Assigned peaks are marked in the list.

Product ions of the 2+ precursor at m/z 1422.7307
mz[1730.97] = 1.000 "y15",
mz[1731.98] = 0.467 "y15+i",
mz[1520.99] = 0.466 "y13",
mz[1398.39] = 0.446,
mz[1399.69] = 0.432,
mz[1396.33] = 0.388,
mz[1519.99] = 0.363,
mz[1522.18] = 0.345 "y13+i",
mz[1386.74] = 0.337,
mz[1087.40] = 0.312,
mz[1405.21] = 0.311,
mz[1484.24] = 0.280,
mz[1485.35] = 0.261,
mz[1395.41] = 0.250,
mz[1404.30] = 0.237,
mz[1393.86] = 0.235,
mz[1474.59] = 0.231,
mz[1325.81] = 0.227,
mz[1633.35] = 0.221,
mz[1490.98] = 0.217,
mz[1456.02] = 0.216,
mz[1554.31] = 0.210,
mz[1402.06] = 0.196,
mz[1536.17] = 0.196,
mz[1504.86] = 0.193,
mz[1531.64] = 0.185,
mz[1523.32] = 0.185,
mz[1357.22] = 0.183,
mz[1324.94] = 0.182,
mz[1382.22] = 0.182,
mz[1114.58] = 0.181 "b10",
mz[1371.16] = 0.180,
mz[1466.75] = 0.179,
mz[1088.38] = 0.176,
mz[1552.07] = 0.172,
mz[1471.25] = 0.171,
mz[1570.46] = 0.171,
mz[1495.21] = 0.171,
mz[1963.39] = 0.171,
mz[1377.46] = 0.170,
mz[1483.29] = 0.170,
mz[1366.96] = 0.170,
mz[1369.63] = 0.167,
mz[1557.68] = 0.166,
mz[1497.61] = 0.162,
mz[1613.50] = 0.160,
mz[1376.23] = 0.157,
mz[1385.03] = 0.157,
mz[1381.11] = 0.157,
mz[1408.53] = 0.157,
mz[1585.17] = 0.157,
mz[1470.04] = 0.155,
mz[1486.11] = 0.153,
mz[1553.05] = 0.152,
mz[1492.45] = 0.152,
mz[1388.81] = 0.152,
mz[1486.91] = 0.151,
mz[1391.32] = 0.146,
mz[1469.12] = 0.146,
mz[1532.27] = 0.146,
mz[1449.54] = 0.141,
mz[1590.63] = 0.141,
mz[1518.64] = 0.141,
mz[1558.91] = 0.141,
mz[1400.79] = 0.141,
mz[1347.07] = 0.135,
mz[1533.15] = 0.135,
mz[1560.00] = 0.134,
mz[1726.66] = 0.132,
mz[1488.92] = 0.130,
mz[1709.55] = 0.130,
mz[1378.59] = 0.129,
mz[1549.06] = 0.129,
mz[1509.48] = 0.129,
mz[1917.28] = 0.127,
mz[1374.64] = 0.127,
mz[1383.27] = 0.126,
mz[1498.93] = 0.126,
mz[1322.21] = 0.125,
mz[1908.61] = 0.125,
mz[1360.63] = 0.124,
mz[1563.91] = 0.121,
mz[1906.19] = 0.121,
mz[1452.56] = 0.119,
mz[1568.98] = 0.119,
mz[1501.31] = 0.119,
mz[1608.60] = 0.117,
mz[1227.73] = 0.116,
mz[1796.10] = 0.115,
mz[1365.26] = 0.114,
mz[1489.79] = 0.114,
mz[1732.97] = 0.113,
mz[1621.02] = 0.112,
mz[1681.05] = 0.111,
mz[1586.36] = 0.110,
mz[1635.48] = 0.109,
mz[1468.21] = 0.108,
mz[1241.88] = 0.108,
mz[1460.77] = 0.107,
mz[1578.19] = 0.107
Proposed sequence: MPLLVTESGWPLPESEVISQYLLDK (prob. 60%); alternatively something else (prob. 40%)
Neutral mass: 2843.447 Da

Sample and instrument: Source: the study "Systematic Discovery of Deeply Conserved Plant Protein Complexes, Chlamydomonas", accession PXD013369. Sample: Chlamydomonas reinhardtii. Recorded for this sample: run type: fraction series; strain: UTEX 2337 (cell wall-less); material: whole cells; extract: nuclear extract (CelLytic PN kit); method: size exclusion fractionation (BioSep-SEC-s4000), Orbitrap Fusion; fraction: 34. Proteolysis was carried out with trypsin. Fragments were measured at unit resolution, so match them within 0.5 m/z.